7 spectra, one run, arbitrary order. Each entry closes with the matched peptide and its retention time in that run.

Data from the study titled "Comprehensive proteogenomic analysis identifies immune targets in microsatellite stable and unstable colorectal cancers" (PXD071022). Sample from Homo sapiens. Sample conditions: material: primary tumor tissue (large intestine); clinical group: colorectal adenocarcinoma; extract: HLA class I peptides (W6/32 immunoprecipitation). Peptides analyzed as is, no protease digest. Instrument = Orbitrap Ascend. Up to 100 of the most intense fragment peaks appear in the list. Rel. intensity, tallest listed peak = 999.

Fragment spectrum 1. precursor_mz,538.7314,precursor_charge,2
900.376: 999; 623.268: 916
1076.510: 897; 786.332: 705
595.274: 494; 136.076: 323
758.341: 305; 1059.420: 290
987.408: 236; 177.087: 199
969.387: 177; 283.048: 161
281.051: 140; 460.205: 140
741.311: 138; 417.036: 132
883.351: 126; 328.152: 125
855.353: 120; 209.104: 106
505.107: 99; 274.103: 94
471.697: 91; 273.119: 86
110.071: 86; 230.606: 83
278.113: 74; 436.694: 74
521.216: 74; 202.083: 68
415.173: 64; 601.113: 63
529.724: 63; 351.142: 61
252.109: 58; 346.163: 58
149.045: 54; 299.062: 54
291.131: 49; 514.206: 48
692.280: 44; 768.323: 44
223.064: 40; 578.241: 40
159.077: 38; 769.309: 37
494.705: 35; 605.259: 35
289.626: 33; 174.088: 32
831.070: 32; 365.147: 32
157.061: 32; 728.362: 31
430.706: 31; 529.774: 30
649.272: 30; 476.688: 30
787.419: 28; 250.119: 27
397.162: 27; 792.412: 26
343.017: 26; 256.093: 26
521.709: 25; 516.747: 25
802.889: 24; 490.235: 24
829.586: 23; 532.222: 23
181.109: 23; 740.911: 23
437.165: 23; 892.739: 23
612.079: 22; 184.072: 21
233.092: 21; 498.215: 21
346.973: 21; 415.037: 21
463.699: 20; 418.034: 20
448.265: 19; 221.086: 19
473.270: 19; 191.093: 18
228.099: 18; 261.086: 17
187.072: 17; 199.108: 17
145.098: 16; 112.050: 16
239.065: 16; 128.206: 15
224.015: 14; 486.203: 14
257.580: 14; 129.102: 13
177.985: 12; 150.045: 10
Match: HAHNYYNSA (99%)
Matched peaks: {"177.087": "y2", "291.131": "y3", "209.104": "b2", "346.163": "b3", "460.205": "b4", "230.606": "b4^2", "623.268": "b5", "786.332": "b6", "900.376": "b7", "987.408": "b8", "159.077": "y2-H2O", "273.119": "y3-H2O", "274.103": "y3-NH3", "437.165": "y4-NH3", "191.093": "b2-H2O", "328.152": "b3-H2O", "605.259": "b5-H2O", "768.323": "b6-H2O", "769.309": "b6-NH3", "883.351": "b7-NH3", "181.109": "a2", "595.274": "a5", "758.341": "a6", "529.724": "precursor-H2O^2", "174.088": "int NS-CO", "184.072": "int NS-H2O", "202.083": "int NS", "250.119": "int NY-CO", "252.109": "int HN", "278.113": "int NY", "365.147": "int YNS", "415.173": "int HNY", "578.241": "int HNYY", "110.071": "imm H", "136.076": "imm Y"}
Elution time: 18.0 minutes

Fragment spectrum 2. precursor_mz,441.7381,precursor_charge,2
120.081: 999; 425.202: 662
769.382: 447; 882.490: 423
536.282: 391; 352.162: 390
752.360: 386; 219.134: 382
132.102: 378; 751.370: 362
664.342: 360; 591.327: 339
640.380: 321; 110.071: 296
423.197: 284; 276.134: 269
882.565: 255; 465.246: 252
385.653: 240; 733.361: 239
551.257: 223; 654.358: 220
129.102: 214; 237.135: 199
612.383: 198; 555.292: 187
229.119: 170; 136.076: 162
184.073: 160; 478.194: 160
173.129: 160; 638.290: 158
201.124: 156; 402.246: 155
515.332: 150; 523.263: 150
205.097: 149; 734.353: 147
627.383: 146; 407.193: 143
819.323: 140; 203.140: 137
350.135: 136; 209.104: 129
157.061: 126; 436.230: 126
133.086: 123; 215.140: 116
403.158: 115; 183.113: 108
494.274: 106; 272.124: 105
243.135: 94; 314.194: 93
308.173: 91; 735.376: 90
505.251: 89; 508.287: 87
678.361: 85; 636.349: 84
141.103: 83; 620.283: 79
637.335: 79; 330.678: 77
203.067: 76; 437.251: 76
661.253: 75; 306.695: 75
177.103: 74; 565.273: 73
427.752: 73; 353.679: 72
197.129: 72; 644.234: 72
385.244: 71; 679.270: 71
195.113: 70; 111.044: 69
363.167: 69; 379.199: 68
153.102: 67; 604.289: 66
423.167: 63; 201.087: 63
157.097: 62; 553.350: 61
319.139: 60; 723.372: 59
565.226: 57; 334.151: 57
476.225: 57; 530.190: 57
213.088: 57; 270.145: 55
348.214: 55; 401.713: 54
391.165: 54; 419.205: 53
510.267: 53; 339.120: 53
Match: IDVHAQSL (99%)
Matched peaks: {"132.102": "y1", "219.134": "y2", "555.292": "y5", "654.358": "y6", "769.382": "y7", "229.119": "b2", "465.246": "b4", "536.282": "b5", "664.342": "b6", "751.370": "b7", "636.349": "y6-H2O", "637.335": "y6-NH3", "752.360": "y7-NH3", "733.361": "b7-H2O", "734.353": "b7-NH3", "201.124": "a2", "437.251": "a4", "508.287": "a5", "308.173": "int VHA", "352.162": "int DVH", "423.197": "int DVHA", "436.230": "int VHAQ", "110.071": "imm H"}
Elution time: 48.0 minutes

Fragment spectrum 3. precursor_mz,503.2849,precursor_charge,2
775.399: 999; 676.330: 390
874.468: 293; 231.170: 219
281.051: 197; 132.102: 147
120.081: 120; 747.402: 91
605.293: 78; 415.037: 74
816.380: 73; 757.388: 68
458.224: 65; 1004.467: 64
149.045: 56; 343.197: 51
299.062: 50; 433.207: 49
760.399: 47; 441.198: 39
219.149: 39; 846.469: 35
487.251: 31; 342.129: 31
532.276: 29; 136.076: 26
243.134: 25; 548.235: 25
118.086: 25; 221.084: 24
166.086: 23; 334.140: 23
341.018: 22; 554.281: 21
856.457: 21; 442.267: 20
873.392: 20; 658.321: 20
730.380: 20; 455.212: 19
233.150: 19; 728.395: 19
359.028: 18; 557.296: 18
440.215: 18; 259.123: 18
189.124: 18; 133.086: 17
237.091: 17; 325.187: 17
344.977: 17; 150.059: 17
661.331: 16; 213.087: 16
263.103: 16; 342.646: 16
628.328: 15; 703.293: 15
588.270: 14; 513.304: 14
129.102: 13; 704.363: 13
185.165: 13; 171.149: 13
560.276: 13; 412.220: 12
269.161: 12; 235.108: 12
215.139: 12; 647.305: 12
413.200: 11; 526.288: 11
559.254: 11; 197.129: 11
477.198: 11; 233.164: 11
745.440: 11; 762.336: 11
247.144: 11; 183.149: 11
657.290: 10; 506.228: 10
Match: KDVDFAVVL (99%)
Matched peaks: {"132.102": "y1", "231.170": "y2", "343.197": "b3", "458.224": "b4", "605.293": "b5", "676.330": "b6", "775.399": "b7", "874.468": "b8", "325.187": "b3-H2O", "440.215": "b4-H2O", "441.198": "b4-NH3", "588.270": "b5-NH3", "658.321": "b6-H2O", "757.388": "b7-H2O", "856.457": "b8-H2O", "747.402": "a7", "846.469": "a8", "235.108": "int DF-CO", "263.103": "int DF", "334.140": "int DFA", "433.207": "int VDFA", "477.198": "int DVDF", "120.081": "imm F"}
Elution time: 92.1 minutes

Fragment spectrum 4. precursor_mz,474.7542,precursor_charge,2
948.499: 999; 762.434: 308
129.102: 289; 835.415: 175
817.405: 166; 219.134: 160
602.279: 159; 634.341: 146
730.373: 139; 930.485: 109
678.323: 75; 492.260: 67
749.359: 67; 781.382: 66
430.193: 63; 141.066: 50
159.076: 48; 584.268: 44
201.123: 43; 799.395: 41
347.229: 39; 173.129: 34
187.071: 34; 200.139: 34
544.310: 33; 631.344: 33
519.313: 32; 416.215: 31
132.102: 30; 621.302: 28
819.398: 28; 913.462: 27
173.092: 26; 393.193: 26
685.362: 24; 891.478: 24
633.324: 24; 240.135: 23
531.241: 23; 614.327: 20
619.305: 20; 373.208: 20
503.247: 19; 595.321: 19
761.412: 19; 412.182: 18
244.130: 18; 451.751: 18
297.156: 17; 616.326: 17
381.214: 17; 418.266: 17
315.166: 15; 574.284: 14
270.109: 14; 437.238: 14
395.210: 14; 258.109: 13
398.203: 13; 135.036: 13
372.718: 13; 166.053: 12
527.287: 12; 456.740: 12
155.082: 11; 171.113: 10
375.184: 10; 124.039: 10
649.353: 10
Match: GEKDTAKSL (99%)
Matched peaks: {"132.102": "y1", "219.134": "y2", "347.229": "y3", "418.266": "y4", "519.313": "y5", "634.341": "y6", "762.434": "y7", "891.478": "y8", "187.071": "b2", "315.166": "b3", "430.193": "b4", "531.241": "b5", "602.279": "b6", "730.373": "b7", "817.405": "b8", "201.123": "y2-H2O", "616.326": "y6-H2O", "372.718": "y7-H2O^2", "373.208": "y7-NH3^2", "437.238": "y8-H2O^2", "297.156": "b3-H2O", "412.182": "b4-H2O", "584.268": "b6-H2O", "799.395": "b8-H2O", "159.076": "a2", "503.247": "a5", "574.284": "a6", "948.499": "precursor", "416.215": "int KDTA"}
Elution time: 14.5 minutes

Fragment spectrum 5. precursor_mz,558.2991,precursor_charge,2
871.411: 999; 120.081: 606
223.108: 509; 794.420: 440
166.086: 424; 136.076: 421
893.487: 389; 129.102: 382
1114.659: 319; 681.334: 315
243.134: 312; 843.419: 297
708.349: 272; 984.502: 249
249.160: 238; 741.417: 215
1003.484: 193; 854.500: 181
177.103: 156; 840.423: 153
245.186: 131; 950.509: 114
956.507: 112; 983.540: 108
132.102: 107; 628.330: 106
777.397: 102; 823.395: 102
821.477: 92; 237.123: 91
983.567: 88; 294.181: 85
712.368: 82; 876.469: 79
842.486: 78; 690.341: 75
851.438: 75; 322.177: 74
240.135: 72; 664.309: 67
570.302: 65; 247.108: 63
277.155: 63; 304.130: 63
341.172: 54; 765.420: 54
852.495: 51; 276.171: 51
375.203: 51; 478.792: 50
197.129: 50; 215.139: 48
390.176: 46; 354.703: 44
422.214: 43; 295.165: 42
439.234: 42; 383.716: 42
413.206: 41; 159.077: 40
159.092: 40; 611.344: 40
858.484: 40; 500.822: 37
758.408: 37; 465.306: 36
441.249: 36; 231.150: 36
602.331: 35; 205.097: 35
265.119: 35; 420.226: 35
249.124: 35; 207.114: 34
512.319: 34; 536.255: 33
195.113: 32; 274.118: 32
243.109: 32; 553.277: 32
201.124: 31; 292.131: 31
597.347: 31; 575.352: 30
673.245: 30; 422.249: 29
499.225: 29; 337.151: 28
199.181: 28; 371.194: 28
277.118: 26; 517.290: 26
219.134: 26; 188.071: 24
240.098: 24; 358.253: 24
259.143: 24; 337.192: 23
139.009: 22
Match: KYFNQIVGF (85%); or KFYNQIVGF (15%)
The peaks leave doubt about the order of one residue pair.
Matched peaks under the best match: {"166.086": "y1", "223.108": "y2", "322.177": "y3", "439.234": "b3", "553.277": "b4", "681.334": "b5", "341.172": "b5^2", "794.420": "b6", "893.487": "b7", "950.509": "b8", "205.097": "y2-H2O", "536.255": "b4-NH3", "664.309": "b5-NH3", "777.397": "b6-NH3", "876.469": "b7-NH3", "390.176": "int FNQ", "120.081": "imm F", "136.076": "imm Y"}
Apparently also in the isolation window: LYQDGVFKF (2+), giving b2 277.155, y2 294.181, y3 441.249, y6 712.368, b7 823.395, y7 840.423, y8 1003.484
Elution time: 92.7 minutes

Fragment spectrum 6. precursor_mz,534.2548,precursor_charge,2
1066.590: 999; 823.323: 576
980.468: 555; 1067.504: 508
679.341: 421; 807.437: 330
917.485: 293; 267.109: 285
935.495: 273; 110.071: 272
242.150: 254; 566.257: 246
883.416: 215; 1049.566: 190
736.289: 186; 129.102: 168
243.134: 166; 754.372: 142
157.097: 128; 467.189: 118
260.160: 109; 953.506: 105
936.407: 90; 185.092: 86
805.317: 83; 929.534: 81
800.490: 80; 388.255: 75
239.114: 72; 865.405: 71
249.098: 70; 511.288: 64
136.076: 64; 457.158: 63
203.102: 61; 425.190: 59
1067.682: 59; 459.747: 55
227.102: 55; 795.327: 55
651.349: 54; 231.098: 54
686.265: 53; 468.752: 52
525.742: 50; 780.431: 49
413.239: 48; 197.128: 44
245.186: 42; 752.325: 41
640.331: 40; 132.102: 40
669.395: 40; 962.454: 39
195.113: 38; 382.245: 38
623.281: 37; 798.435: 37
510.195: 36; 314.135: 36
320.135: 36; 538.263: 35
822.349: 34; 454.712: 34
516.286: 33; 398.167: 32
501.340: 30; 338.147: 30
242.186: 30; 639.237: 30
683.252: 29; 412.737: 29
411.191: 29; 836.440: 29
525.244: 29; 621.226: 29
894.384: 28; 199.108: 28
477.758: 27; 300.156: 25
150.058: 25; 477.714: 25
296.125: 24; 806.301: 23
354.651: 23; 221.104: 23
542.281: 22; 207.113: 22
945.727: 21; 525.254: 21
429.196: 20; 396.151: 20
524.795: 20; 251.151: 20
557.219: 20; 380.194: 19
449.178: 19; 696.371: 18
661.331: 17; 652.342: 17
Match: SPENEEHIL (99%)
Matched peaks: {"132.102": "y1", "245.186": "y2", "382.245": "y3", "511.288": "y4", "640.331": "y5", "754.372": "y6", "883.416": "y7", "980.468": "y8", "185.092": "b2", "314.135": "b3", "557.219": "b5", "686.265": "b6", "823.323": "b7", "936.407": "b8", "865.405": "y7-H2O", "962.454": "y8-H2O", "296.125": "b3-H2O", "805.317": "b7-H2O", "806.301": "b7-NH3", "157.097": "a2", "795.327": "a7", "525.244": "precursor-H2O^2", "525.742": "precursor-NH3^2", "1067.504": "precursor", "380.194": "int EHI", "396.151": "int EEH", "510.195": "int NEEH", "736.289": "int PENEEH", "110.071": "imm H"}
Apparently also in the isolation window: HEAEVLKQL (2+), giving y2 260.160, b2 267.109, b3 338.147, y3 388.255, b4 467.189, y4 501.340, b5 566.257, b6 679.341, y7 800.490, b7 807.437, y8 929.534, b8 935.495
Elution time: 49.0 minutes

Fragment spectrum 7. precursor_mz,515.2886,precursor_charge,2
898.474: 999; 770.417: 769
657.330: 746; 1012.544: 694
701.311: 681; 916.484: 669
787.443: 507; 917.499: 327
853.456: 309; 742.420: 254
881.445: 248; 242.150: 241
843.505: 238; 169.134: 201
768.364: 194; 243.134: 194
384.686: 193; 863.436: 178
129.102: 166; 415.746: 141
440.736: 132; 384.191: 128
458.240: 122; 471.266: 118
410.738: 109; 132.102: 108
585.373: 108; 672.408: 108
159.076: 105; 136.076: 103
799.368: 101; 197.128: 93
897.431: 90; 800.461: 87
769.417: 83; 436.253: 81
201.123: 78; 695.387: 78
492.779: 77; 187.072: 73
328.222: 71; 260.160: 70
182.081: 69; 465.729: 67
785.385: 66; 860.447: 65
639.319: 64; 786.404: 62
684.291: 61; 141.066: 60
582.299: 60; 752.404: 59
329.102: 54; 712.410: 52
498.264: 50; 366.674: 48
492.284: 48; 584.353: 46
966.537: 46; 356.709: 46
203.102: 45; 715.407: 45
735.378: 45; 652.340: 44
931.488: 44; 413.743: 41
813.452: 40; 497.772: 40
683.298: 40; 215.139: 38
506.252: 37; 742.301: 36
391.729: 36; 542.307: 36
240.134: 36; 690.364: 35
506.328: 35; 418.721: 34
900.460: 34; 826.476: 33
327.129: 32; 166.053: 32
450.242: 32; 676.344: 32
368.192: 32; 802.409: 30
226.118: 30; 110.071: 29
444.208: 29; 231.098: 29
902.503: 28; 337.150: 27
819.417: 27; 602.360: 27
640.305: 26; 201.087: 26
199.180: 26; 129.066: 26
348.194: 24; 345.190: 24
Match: GEKRADIQL (99%)
Matched peaks: {"132.102": "y1", "260.160": "y2", "715.407": "y6", "843.505": "y7", "187.072": "b2", "471.266": "b4", "542.307": "b5", "657.330": "b6", "770.417": "b7", "898.474": "b8", "242.150": "y2-H2O", "243.134": "y2-NH3", "826.476": "y7-NH3", "413.743": "y7-NH3^2", "639.319": "b6-H2O", "640.305": "b6-NH3", "752.404": "b7-H2O", "881.445": "b8-NH3", "440.736": "b8-H2O^2", "159.076": "a2", "742.420": "a7"}
Apparently also in the isolation window: KEGEEQPVL (2+), giving y3 328.222, b4 444.208, b6 701.311, b8 897.431
Elution time: 39.4 minutes